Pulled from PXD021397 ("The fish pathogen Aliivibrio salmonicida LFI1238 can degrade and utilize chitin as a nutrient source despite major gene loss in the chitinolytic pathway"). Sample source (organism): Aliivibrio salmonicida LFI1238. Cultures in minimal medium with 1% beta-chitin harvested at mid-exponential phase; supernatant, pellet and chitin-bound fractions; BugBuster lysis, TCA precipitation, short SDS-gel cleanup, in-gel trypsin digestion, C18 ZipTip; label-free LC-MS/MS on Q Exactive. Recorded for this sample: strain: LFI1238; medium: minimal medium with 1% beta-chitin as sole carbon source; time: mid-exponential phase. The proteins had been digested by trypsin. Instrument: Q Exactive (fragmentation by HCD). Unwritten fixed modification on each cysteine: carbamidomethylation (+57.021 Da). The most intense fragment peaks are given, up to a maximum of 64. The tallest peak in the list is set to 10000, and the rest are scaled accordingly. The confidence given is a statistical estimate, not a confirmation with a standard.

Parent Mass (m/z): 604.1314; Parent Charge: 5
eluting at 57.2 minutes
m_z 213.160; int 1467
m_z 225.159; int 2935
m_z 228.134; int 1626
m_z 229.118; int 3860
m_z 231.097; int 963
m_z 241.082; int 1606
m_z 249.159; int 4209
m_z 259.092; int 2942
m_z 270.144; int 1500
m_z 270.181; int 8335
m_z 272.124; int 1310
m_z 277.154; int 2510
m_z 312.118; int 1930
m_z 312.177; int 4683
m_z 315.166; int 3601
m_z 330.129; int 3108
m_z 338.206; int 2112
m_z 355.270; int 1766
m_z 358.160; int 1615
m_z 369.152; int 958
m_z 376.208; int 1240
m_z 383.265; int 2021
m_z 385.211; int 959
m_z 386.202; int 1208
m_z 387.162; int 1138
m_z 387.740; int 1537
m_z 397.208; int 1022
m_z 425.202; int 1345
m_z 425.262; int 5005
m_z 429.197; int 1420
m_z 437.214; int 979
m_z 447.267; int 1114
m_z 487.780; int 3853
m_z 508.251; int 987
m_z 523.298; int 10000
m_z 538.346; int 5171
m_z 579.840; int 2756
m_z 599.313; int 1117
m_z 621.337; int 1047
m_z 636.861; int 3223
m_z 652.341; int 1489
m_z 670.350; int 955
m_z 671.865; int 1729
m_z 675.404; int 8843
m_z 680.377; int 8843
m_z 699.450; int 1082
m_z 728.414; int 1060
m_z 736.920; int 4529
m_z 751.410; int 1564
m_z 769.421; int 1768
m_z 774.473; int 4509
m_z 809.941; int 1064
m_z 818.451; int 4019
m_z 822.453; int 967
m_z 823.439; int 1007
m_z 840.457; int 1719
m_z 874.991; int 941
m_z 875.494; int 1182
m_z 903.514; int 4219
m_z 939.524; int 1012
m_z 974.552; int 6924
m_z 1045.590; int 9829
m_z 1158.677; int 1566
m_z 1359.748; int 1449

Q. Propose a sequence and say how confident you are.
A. VAVIGGGNTAVEEALYLSNIAAEVHLIHR
ID confidence: high

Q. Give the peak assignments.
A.
internal VI 213.160
internal NI 228.134
internal VE 229.118
internal EE-CO 231.097
internal EE-H2O 241.082
internal LY-CO 249.159
internal EE 259.092
b3 270.181
internal AAE 272.124
internal LY 277.154
internal EEA-H2O 312.118
y2 312.177
internal LSN 315.166
internal EEA 330.129
y5^2 338.206
a4 355.270
internal VEE 358.160
b4 383.265
internal IAAE 385.211
internal NTAV 386.202
y6^2 387.740
y3 425.262
internal AVEE 429.197
internal AEVH 437.214
y8^2 487.780
y9^2 523.298
y4 538.346
y10^2 579.840
y11^2 636.861
y12-NH3^2 671.865
y5 675.404
y12^2 680.377
y13^2 736.920
b9-H2O 751.410
b9 769.421
y6 774.473
y14-NH3^2 809.941
y14^2 818.451
b10-H2O 822.453
b10 840.457
y15^2 874.991
y15^2 isotope 875.494
y7 903.514
b11 939.524
y8 974.552
y9 1045.590
y10 1158.677
y12 1359.748

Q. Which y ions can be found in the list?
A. y2, y3, y4, y5, y6, y7, y8, y9, y10, y11, y12, y13, y14 and y15.

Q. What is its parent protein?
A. Thioredoxin reductase (trxB, B6ENM9), residues 149 to 177.

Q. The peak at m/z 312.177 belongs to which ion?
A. The ion y2 accounts for m/z 312.177: the last 2 residues (HR), charge 1+.